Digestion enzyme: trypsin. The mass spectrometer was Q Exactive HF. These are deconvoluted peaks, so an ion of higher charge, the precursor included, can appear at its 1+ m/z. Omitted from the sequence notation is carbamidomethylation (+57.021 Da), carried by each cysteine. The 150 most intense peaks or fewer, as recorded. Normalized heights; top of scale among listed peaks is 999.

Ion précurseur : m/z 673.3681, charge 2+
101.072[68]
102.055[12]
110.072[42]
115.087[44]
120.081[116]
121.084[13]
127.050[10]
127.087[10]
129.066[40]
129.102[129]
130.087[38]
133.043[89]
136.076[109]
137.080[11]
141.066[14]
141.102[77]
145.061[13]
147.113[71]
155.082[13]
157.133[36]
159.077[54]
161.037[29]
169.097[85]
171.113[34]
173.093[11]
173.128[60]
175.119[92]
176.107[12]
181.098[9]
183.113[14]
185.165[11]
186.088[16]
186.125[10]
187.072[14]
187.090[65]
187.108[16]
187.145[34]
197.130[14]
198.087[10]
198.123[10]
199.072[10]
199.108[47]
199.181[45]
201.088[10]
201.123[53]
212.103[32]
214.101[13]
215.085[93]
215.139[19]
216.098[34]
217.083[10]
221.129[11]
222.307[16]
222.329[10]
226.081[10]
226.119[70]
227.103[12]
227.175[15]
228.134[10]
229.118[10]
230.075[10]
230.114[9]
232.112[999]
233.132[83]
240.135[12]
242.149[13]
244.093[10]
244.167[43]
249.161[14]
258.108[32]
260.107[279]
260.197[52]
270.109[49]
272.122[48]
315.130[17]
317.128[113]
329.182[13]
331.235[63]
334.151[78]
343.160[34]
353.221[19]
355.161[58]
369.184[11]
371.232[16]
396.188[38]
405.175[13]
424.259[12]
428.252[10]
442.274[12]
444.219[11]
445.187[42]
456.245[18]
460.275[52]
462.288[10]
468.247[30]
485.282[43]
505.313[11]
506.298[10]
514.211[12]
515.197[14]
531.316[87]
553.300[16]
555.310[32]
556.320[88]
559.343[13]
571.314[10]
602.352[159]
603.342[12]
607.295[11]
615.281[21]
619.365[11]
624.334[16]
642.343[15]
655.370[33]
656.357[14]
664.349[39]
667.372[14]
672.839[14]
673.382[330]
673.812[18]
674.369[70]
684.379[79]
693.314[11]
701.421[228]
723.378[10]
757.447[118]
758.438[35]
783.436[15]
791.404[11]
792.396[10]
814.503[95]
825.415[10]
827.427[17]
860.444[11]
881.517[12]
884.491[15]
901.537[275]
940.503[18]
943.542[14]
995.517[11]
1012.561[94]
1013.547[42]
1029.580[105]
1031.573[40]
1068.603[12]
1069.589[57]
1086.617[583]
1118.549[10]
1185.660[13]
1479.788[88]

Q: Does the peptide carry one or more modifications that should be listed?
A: No modifications to list.

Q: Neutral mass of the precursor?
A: From (m/z − 1.00728) × 2 we get 1344.722 Da.

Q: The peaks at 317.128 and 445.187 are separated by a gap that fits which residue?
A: The step is 128.059; glutamine (Q) has residue mass 128.059 and matches it.

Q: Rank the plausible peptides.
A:
1) CVGQSIVAAEALK	high

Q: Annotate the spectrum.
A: 147.113 y1 +K, 260.197 y2 +L, 331.235 y3 +A, 460.275 y4 +E, 531.316 y5 +A, 602.352 y6 +A, 701.421 y7 +V, 814.503 y8 +I, 901.537 y9 +S, 1086.617 y11 +GQ, 260.107 b2 +CV, 317.128 b3 +G, 445.187 b4 +Q, 129.102 y1-H2O, 130.087 y1-NH3, 1012.561 y10-NH3, 506.298 y10-H2O++, 1068.603 y11-H2O, 1069.589 y11-NH3, 514.211 b5-H2O, 515.197 b5-NH3, 133.043 a1, 232.112 a2, 171.113 int. VA, 173.093 int. AE-CO, 173.128 int. SI-CO, 183.113 int. SI-H2O, 186.088 int. GQ, 198.087 int. QS-H2O, 201.088 int. AE, 201.123 int. SI, 216.098 int. QS, 242.149 int. VAA, 329.182 int. QSI, 343.160 int. AAEA, 371.232 int. SIVA, 428.252 int. QSIV, 101.072 Imm-Q, 102.055 Imm-E

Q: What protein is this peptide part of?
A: Pyruvate dehydrogenase E1 component subunit beta (SMACR_01215, A0A8S8ZN94), residues 264 to 276.

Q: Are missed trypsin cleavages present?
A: No missed sites.

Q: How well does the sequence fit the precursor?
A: Theoretical m/z = 673.3608, thus error = +10.8 ppm.

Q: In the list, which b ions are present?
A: b2, b3 and b4.